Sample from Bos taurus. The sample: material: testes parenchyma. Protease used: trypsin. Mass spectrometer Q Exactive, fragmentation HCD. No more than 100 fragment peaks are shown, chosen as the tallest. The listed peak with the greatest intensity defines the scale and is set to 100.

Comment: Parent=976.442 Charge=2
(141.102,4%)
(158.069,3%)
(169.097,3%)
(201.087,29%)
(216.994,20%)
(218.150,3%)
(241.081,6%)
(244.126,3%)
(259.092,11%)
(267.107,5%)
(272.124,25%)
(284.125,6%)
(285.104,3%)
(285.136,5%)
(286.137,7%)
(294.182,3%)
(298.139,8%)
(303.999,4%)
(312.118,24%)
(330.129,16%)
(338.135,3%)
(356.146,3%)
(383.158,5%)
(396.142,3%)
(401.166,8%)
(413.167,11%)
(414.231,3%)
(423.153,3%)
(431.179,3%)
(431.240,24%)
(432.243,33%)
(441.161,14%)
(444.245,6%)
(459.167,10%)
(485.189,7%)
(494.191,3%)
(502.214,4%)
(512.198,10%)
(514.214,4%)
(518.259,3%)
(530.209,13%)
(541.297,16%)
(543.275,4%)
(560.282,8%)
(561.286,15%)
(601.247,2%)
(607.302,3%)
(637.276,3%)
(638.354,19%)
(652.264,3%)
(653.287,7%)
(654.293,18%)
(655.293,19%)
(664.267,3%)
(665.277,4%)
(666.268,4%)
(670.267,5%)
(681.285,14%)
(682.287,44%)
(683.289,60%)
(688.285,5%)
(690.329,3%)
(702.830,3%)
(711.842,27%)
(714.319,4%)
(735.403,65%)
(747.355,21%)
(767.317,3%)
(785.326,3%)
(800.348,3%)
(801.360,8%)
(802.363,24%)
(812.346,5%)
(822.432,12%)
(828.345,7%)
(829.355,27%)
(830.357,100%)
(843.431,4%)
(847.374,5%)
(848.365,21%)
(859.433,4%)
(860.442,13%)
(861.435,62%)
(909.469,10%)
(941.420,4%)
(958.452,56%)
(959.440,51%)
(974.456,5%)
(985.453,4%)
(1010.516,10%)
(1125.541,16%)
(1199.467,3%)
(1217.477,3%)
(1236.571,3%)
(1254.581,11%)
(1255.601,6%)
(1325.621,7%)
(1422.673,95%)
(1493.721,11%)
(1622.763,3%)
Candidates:
- EEAEAPAEDTSSPPPPEAK [99%]
Mods: none
Molecular formula: C82H126N20O35
Protein: Hypoxia up-regulated protein 1 (HYOU1, A0A3Q1MJM1)
Residues: 671-689
Protein's organism: Bos taurus
What each peak is:
* 218.150 = y2
* 444.245 = y4
* 541.297 = y5
* 638.354 = y6
* 735.403 = y7
* 822.432 = y8
* 909.469 = y9
* 1010.516 = y10
* 1125.541 = y11
* 1254.581 = y12
* 1325.621 = y13
* 1422.673 = y14
* 711.842 = y14^2
* 1493.721 = y15
* 747.355 = y15^2
* 1622.763 = y16
* 259.092 = b2
* 330.129 = b3
* 459.167 = b4
* 530.209 = b5
* 1217.477 = b12
* 1236.571 = y12-H2O
* 702.830 = y14-H2O^2
* 241.081 = b2-H2O
* 312.118 = b3-H2O
* 441.161 = b4-H2O
* 512.198 = b5-H2O
* 1199.467 = b12-H2O
* 431.179 = a4
* 502.214 = a5
* 272.124 = internal AEA
* 298.139 = internal EAP
* 401.166 = internal EAEA
* 413.167 = internal PAED
* 514.214 = internal PAEDT
* 518.259 = internal PPPPE
* 601.247 = internal PAEDTS